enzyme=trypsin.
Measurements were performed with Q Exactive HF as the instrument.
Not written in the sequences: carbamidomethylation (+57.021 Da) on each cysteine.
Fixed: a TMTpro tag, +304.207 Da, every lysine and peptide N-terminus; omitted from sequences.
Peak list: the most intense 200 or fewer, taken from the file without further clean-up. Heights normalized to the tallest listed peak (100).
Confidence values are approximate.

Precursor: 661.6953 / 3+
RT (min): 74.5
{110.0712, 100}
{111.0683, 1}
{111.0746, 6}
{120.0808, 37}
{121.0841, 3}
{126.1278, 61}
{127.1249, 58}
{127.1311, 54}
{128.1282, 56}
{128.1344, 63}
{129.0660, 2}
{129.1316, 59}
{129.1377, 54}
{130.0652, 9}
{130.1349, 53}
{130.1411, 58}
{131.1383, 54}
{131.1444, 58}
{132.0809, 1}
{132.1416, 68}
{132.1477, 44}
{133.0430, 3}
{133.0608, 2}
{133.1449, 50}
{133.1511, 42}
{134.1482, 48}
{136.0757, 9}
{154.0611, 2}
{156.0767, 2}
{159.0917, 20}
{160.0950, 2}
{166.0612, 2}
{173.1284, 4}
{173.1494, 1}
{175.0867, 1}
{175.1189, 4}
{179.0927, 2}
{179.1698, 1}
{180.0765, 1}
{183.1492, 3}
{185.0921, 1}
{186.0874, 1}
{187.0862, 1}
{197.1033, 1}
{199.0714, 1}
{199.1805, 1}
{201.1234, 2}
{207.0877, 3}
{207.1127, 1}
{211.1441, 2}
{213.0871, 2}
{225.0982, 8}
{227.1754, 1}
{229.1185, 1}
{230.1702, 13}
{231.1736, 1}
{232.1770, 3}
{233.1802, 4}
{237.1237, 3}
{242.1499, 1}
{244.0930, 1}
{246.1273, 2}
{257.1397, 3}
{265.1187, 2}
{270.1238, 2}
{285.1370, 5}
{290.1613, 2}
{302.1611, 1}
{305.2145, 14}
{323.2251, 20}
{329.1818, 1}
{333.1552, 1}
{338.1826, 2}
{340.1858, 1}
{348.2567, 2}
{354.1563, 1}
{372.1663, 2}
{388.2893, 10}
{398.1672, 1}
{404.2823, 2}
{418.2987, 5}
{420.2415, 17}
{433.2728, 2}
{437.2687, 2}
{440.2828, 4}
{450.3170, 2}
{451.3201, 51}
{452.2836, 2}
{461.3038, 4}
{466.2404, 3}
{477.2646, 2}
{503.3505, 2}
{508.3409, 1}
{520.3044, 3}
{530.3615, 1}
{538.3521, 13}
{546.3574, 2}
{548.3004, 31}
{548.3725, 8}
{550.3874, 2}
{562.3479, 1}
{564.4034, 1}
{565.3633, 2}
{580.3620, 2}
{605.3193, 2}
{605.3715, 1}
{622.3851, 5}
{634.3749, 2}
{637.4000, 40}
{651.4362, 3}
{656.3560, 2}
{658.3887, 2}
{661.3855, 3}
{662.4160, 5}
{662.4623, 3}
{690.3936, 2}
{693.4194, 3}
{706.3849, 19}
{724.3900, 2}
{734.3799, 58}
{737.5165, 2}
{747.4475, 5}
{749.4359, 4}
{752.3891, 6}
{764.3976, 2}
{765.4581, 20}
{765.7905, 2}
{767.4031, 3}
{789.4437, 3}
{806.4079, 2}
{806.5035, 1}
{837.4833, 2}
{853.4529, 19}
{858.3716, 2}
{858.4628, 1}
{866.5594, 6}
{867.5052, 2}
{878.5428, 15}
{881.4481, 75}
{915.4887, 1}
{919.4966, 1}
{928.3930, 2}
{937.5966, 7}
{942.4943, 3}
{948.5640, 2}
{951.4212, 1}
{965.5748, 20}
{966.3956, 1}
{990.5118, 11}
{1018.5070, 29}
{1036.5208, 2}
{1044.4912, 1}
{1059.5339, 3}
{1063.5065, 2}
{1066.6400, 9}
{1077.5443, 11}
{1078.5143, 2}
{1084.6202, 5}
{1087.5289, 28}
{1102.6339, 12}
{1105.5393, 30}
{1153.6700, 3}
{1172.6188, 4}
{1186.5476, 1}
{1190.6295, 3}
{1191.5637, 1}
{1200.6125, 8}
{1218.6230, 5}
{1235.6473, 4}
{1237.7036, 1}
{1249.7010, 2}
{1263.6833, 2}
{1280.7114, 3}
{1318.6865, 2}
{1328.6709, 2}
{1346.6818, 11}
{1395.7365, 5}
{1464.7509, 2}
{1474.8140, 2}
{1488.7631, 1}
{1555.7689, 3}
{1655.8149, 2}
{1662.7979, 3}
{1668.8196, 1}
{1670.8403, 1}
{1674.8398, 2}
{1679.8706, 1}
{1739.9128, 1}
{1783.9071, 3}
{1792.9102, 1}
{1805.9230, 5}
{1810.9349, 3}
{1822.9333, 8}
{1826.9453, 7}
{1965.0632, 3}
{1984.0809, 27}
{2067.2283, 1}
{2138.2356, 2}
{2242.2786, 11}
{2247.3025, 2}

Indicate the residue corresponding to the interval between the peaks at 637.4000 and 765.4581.
With a residue mass of 128.0586, glutamine (Q) matches the gap of 128.0581.

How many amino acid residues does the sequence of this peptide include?
It contains 10 residues.

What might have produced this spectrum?
DQWFHSLQWK
Probability: 0.99

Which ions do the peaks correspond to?
| m/z | ion |
|---|---|
| 110.0712 | H immonium |
| 111.0746 | H immonium M+1 |
| 120.0808 | F immonium |
| 121.0841 | F immonium M+1 |
| 126.1278 | reporter ion |
| 127.1249 | reporter ion |
| 127.1311 | reporter ion |
| 128.1282 | reporter ion |
| 128.1344 | reporter ion |
| 129.1316 | reporter ion |
| 129.1377 | reporter ion |
| 130.1349 | reporter ion |
| 130.1411 | reporter ion |
| 131.1383 | reporter ion |
| 131.1444 | reporter ion |
| 132.1416 | reporter ion |
| 132.1477 | reporter ion |
| 133.1449 | reporter ion |
| 133.1511 | reporter ion |
| 134.1482 | reporter ion |
| 159.0917 | W immonium |
| 160.0950 | W immonium M+1 |
| 173.1284 | int(SL-CO) |
| 197.1033 | int(HS-CO) |
| 201.1234 | int(SL) |
| 207.0877 | int(HS-H2O) |
| 225.0982 | int(HS) |
| 242.1499 | int(LQ) |
| 257.1397 | int(FH-CO) |
| 285.1370 | int(FH) |
| 305.2145 | whole tag |
| 329.1818 | int(SLQ) |
| 338.1826 | int(HSL) |
| 354.1563 | int(FHS-H2O) |
| 372.1663 | int(FHS) |
| 420.2415 | b1 |
| 451.3201 | y1 |
| 466.2404 | int(HSLQ) |
| 520.3044 | a2 |
| 548.3004 | b2 |
| 637.4000 | y2 |
| 706.3849 | a3 |
| 734.3799 | b3 |
| 747.4475 | y3-H2O |
| 765.4581 | y3 |
| 853.4529 | a4 |
| 878.5428 | y4 |
| 881.4481 | b4 |
| 965.5748 | y5 |
| 990.5118 | a5 |
| 1018.5070 | b5 |
| 1077.5443 | a6 |
| 1084.6202 | y6-H2O |
| 1087.5289 | b6-H2O |
| 1102.6339 | y6 |
| 1105.5393 | b6 |
| 1190.6295 | a7 |
| 1200.6125 | b7-H2O |
| 1218.6230 | b7 |
| 1249.7010 | y7 |
| 1318.6865 | a8 |
| 1328.6709 | b8-H2O |
| 1346.6818 | b8 |

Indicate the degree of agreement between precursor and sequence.
theoretical_mz=661.6959; error=-1.0 ppm.

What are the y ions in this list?
y1, y2, y3, y4, y5, y6 and y7.

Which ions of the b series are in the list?
b1, b2, b3, b4, b5, b6, b7 and b8.

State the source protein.
C-Maf-inducing protein (Cmip, A0A0G2JYB9), residues 150 to 159 (other genes whose proteins hold it: 1).